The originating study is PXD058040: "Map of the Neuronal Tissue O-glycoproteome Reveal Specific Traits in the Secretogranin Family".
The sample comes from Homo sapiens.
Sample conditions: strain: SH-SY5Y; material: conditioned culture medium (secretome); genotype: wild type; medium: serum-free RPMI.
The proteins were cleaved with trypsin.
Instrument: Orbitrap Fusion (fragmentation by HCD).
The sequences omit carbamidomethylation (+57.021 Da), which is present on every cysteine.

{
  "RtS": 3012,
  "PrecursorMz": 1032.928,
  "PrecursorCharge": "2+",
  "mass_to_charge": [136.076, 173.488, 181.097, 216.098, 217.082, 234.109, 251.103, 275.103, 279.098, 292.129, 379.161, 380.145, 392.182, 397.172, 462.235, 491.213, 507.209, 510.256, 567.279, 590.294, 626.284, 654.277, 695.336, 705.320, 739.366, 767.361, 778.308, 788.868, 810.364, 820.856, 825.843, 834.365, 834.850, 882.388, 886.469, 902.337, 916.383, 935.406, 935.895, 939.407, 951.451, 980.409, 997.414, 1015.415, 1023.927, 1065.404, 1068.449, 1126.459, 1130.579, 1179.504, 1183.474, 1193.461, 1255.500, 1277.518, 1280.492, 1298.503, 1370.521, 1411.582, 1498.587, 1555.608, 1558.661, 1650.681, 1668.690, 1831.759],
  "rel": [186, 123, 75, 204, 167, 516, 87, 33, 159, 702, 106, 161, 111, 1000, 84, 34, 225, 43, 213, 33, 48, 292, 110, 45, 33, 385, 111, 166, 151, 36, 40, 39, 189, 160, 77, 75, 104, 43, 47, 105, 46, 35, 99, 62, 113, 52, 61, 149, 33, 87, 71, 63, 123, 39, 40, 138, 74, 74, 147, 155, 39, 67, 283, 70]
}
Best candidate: DYLDFLDDEEDQGIYQS, very strong, 99%
PTMs: none
Formula: C90H125N19O37
Intensity explained: 81%
Bond coverage: 14 of 16
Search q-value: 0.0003
Protein: DNA replication licensing factor MCM3 (MCM3, P25205)
Position in protein: 18-34
Measured neutral mass: 2063.841 Da
Cleavage: one end was not made by the enzyme
Ions assigned: 234.11 (y2), 397.17 (y3), 510.26 (y4), 567.28 (y5), 695.34 (y6), 810.36 (y7), 939.41 (y8), 1068.45 (y9), 1183.47 (y10), 1298.50 (y11), 1411.58 (y12), 1558.66 (y13), 279.10 (b2), 392.18 (b3), 507.21 (b4), 654.28 (b5), 767.36 (b6), 882.39 (b7), 997.41 (b8), 1126.46 (b9), 1255.50 (b10), 1370.52 (b11), 1498.59 (b12), 1555.61 (b13), 1668.69 (b14), 1831.76 (b15), 216.10 (y2-18), 217.08 (y2-17), 379.16 (y3-18), 380.15 (y3-17), 1280.49 (y11-18), 1650.68 (b14-18), 251.10 (a2), 626.28 (a5), 739.37 (a6), 1023.93 (prec-18^2+), 292.13 (YQ internal), 462.24 (QGIY internal), 491.21 (DFLD internal), 136.08 (Y immonium)